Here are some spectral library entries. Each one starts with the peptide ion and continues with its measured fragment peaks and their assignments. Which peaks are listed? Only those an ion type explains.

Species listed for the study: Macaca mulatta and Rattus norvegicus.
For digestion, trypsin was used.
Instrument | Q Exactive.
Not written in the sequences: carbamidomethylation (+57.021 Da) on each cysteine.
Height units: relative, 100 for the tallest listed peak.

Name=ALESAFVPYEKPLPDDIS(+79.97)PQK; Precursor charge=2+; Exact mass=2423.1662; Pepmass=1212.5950
#m/e	Rel. Int.	Ion
185.127	9	b2
226.117	13	internal PQ
243.133	5	internal LE
258.143	6	y2-NH3
261.122	6	internal PY
306.143	10	internal SAF
314.169	7	b3
372.222	19	y3
390.162	9	internal PYE
401.202	7	b4
405.209	6	internal SAFV
441.243	6	y4-H3PO4
454.227	13	b5-H2O
472.239	20	b5
518.259	17	internal PYEK
554.329	17	y5-H3PO4
591.311	10	a6
601.293	14	b6-H2O
619.302	29	b6
669.352	7	y6-H3PO4
700.362	7	b7-H2O
718.377	13	b7
804.912	11	y14-H3PO4++
881.428	20	y8-H3PO4
979.403	13	y8
1091.566	30	y10-H3PO4
1163.598	19	p-H3PO4++
1168.561	7	y20-NH3++
1189.543	15	y10
1219.662	12	y11-H3PO4
1608.819	100	y14-H3PO4
1706.793	31	y14
1772.866	6	b16
1773.863	7	b16 M+1
1854.952	6	y16-H3PO4
1954.970	8	b18-H3PO4
Probability correct: 99%

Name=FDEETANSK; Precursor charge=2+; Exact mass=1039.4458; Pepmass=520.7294
#m/e	Rel. Int.	Ion
74.060	2	imm. T
84.045	13	imm. E-H2O
84.081	21	imm. K-NH3
102.055	10	imm. E
120.081	100	imm. F
129.102	26	y1-H2O
130.086	7	y1-NH3
147.113	16	y1
216.134	2	y2-H2O
234.144	9	y2
235.107	24	a2
245.076	6	internal DE
263.102	24	b2
331.160	3	y3-NH3
348.186	6	y3
374.120	2	internal DEE
392.143	2	b3
419.223	7	y4
502.256	3	y5-H2O
503.239	3	y5-NH3
649.317	12	y6
760.350	6	y7-H2O
778.353	16	y7
876.360	2	y8-NH3
893.379	14	y8
Probability correct: 99%

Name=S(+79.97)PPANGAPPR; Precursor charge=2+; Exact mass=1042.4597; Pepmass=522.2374
#m/e	Rel. Int.	Ion
112.087	2	imm. R-NH3
141.102	2	internal PA-CO
167.081	40	b2-H3PO4
169.097	5	internal PA
175.119	7	y1
255.145	2	y2-NH3
264.133	100	b3-H3PO4
266.146	1	internal PPA
272.171	5	y2
335.171	14	b4-H3PO4
352.197	12	y3-NH3
369.223	29	y3
381.694	2	y8-NH3++
390.209	10	y8++
438.737	26	y9++
440.259	10	y4
449.212	5	b5-H3PO4
473.246	26	p-H3PO4++
497.281	36	y5
506.231	2	b6-H3PO4
577.268	4	b7-H3PO4
594.296	2	y6-NH3
611.323	29	y6
665.333	5	y7-NH3
682.361	66	y7
762.383	6	y8-NH3
779.412	63	y8
Probability correct: 99%